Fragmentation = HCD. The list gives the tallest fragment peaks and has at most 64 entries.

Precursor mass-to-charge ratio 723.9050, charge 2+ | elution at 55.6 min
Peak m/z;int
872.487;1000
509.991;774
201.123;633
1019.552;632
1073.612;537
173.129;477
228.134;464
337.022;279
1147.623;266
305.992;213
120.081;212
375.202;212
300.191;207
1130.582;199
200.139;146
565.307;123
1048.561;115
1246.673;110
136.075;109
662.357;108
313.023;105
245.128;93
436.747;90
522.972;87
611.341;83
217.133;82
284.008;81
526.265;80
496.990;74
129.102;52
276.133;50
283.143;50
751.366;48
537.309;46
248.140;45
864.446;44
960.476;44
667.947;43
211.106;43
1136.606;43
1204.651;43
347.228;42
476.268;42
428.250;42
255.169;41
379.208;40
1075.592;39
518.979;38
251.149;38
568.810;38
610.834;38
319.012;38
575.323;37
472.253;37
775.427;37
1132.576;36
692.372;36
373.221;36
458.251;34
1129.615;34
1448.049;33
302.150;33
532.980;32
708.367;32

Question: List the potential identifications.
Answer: {"SLVQFPLWESLK": "confident, 99%"}

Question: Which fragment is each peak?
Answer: Imm-F 120.08 | y(1)-H2O 129.10 | a(2) 173.13 | int(VQ-CO) 200.14 | b(2) 201.12 | int(FP-CO) 217.13 | int(VQ) 228.13 | int(FP) 245.13 | int(QF-CO) 248.14 | int(QF) 276.13 | b(3) 300.19 | y(3) 347.23 | int(VQF) 375.20 | b(4) 428.25 | y(7)++ 436.75 | int(VQFP) 472.25 | y(4) 476.27 | int(PLWE) 526.27 | y(9)-H2O++ 565.31 | b(5) 575.32 | y(5) 662.36 | y(6) 775.43 | y(7) 872.49 | y(8) 1019.55 | y(9)-H2O 1129.62 | y(9)-NH3 1130.58 | y(9) 1147.62 | y(10) 1246.67